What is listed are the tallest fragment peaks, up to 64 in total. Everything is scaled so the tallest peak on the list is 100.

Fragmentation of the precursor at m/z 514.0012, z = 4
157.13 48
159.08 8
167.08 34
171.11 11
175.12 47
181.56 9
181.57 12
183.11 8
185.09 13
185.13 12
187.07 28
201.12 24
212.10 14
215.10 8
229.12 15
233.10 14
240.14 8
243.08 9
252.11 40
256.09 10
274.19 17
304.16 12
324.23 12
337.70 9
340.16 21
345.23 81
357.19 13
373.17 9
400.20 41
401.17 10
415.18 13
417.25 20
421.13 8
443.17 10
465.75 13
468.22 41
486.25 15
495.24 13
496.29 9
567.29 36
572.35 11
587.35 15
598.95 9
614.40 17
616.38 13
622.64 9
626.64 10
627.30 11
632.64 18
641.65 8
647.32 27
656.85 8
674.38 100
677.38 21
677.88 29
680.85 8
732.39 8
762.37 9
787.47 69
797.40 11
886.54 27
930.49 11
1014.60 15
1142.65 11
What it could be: {"EMGEEVYHAYTEVK[Acetyl]AVR": 0.90}
Mods: acetylation on K14
Monoisotopic mass: 2051.9622 Da
Explained intensity: 15%
Bond coverage: 4 of 16
From protein: Magnesium-activated aldehyde dehydrogenase, cytosolic (ALD6, P54115)
Position in protein: 481-497
Species: Saccharomyces cerevisiae
Peak annotations: 175.12 (y1), 233.10 (a2), 243.08 (b2-H2O), 274.19 (y2), 345.23 (y3), 614.40 (y5), 680.85 (y11-H2O++)

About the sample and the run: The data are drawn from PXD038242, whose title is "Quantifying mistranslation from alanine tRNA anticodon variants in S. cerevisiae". Organism of origin: Saccharomyces cerevisiae. Sample details: material: cells; medium: medium lacking leucine and uracil. Proteolytic enzyme: trypsin. Acquired on Orbitrap Eclipse with HCD.